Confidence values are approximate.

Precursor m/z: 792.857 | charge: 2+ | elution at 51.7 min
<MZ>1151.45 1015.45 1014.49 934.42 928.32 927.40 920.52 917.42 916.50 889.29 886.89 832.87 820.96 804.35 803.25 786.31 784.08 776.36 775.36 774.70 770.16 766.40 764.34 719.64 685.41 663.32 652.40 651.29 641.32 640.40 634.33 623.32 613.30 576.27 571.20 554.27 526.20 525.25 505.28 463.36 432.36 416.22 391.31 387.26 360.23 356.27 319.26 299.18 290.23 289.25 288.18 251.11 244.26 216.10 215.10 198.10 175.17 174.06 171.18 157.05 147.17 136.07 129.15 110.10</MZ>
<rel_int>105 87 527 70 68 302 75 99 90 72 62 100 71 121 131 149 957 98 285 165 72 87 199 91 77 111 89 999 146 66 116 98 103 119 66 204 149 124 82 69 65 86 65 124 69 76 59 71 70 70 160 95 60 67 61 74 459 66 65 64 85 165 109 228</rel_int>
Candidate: QSW[+31.9898]HSYIPYTDR
Probability correct: 90%
Explained intensity: 60%
Bonds covered: 9 of 11
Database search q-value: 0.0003
Residues whose order the peaks leave open: Q1-S2, T10-D11
Peak assignments: immonium H = 110.10, immonium Y = 136.07, y(1)-H2O = 157.05, y(1) = 175.17, b(2)-H2O = 198.10, b(2) = 216.10, y(3) = 391.31, b(3)-H2O = 416.22, y(4) = 554.27, b(4) = 571.20, y(9)²⁺ = 576.27, y(5)-NH3 = 634.33, b(5)-NH3 = 641.32, y(5) = 651.29, y(5)+i = 652.40, y(10)²⁺ = 685.41, y(6) = 764.34, prec-H2O²⁺ = 784.08, b(6)-H2O = 803.25, b(7)-NH3 = 917.42, y(7) = 927.40, y(7)+i = 928.32, b(7) = 934.42, y(8) = 1014.49, y(8)+i = 1015.45, y(9) = 1151.45

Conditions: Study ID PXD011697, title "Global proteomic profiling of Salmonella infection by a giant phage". Experimental condition: organism: Salmonella enterica serovar Typhimurium; material: cells; medium: M9CA medium with glucose. Proteins were digested with trypsin. These spectra were measured on Orbitrap Fusion Lumos. Fragment tolerance: 0.5 m/z.